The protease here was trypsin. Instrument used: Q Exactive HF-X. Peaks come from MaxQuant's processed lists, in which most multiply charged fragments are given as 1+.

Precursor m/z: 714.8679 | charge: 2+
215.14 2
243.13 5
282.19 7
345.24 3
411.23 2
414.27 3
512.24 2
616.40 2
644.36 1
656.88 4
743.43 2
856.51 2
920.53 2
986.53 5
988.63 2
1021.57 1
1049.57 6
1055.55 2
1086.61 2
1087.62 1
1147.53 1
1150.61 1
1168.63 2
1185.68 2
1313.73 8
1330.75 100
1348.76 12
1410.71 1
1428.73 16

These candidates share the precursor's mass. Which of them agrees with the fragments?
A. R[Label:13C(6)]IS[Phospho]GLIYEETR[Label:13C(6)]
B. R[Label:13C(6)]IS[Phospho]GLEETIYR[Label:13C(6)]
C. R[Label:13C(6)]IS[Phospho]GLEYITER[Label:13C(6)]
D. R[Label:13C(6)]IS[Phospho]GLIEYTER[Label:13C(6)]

Answer: A
The matched b and y ions number 4 for A, 1 for B, 2 for C and 2 for D.

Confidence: very high, 99%
Assignments: y2+ = 282.19 | y3+ = 411.23 | y8+ = 986.53 | b9+ = 1147.53 | y9-H3PO4+ = 1055.55 | y10-H3PO4+ = 1168.63 | b3-H3PO4+ = 345.24 | b8-H3PO4+ = 920.53 | b9-H3PO4+ = 1049.57 | b10-H3PO4+ = 1150.61 | precursor+ = 1428.73